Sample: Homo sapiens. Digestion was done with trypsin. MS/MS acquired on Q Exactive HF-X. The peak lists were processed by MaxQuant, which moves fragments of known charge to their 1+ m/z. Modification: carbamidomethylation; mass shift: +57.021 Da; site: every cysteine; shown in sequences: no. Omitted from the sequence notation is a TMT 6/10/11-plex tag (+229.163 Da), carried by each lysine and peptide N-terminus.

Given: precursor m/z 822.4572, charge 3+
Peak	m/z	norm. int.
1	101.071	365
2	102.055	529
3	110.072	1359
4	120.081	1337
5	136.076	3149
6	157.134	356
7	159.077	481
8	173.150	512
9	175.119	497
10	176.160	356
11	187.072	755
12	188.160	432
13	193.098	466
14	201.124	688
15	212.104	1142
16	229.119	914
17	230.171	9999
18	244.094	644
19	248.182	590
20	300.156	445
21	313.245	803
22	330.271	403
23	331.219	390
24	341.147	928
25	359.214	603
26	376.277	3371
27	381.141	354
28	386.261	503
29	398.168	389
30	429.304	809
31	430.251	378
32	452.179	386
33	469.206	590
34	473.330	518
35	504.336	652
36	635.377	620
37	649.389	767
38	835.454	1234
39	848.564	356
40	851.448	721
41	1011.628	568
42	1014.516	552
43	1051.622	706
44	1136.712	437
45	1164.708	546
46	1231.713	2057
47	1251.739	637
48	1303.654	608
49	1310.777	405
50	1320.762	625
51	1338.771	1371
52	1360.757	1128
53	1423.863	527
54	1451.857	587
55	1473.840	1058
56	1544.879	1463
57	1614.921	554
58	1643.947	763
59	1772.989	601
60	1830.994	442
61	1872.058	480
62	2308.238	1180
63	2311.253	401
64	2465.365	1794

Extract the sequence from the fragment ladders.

The precursor, m/z 822.4572 with charge state 3+, has neutral mass 2464.350 Da.

y ions, from the C-terminus, starting at water plus a proton (19.018):
y1 376.277: +357.259 = K(+229.16)
y2 504.336: +128.059 = Q
y3 635.377: +131.041 = M
y5 851.448: +216.071 = possibly D + T, or E + S
y6 1014.516: +163.068 = Y
Interval from the last y ion to the full peptide (MH+): 1450.84 = unidentified residues

b-ion series, N-terminus onward, starting at 1.007 (a proton):
b1 359.214: +358.207 = E with the terminal +229.16
b2 430.251: +71.037 = A
b 1051.622: +621.371 = unidentified residues
b 1164.708: +113.086 = L/I
b 1251.739: +87.031 = S
b 1338.771: +87.032 = S
b 1451.857: +113.086 = L/I
b 1614.921: +163.064 = Y
b 1830.994: +216.073 = possibly D + T, or E + S
The last b ion falls 616.35 short of MH+ minus water, which corresponds to unidentified residues

Reading, N- to C-terminus: EA{621.371}LSSLY{216.073}MQK (unresolved stretches are given as masses). Any L could be I.

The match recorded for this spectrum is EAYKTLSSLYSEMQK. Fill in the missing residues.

Gap 621.371 -> YK(+229.16)T (621.369)
Gap 216.073 -> SE (216.075)
Whole peptide: calculated 2464.349 Da, measured 2464.350.

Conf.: 99%
What each peak is: 101.07 immonium Q, 102.06 immonium E, 136.08 immonium Y, 230.17 whole tag, 331.22 a1, 359.21 b1, 376.28 y1, 430.25 b2, 504.34 y2, 635.38 y3, 851.45 y5, 1014.52 y6, 1051.62 b5, 1136.71 a6, 1164.71 b6, 1251.74 b7, 1310.78 a8, 1320.76 b8-H2O, 1338.77 b8, 1423.86 a9, 1451.86 b9, 1614.92 b10, 1830.99 b12, 2465.37 precursor